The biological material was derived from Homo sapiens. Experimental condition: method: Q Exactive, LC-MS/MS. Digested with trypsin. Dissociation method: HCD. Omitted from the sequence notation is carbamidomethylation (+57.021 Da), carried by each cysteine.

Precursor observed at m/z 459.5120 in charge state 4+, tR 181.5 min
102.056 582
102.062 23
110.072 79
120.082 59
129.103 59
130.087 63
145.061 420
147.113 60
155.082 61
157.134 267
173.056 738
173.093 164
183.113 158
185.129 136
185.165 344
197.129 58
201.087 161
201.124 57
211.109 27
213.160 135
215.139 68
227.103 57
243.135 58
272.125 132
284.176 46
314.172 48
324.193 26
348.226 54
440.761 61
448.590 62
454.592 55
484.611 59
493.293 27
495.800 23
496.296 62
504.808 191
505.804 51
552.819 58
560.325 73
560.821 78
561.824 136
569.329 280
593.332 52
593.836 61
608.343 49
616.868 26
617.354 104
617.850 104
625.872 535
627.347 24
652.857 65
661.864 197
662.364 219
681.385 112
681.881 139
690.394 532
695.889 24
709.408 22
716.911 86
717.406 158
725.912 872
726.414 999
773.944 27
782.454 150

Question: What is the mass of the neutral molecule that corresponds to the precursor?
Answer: From (m/z − 1.00728) × 4 we get 1834.019 Da.

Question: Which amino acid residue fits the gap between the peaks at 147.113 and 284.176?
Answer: The peaks are 137.063 apart, matching histidine (H) with residue mass 137.059.

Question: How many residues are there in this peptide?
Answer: Residue count: 15.

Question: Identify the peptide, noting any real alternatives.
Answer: [Carbamyl]-EVLAELEALERRVHK [99%]

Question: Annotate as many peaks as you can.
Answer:
726.414  y12^2+ 13C
725.912  y12^2+
173.056  b1
102.056  imm. E
625.872  y10^2+
690.394  y11^2+
145.061  a1
185.165  internal VL-CO
569.329  y9^2+
157.134  internal LA-CO
504.808  y8^2+
173.093  internal AE-CO
201.087  internal AE
717.406  y12-NH3^2+
782.454  y13^2+
681.881  y11-NH3^2+
185.129  internal LA
213.160  internal VL
272.125  b2
681.385  y11-H2O^2+
617.850  y10-NH3^2+ 13C
617.354  y10-NH3^2+
716.911  y12-H2O^2+
110.072  imm. H
560.821  y9-NH3^2+
560.325  y9-H2O^2+
215.139  internal EL-CO
130.087  y1-NH3
496.296  y8-NH3^2+
147.113  y1
129.103  y1-H2O
243.135  internal EL
348.226  y5^2+
314.172  internal LAE
284.176  y2
773.944  y13-NH3^2+
616.868  y10-H2O^2+
495.800  y8-H2O^2+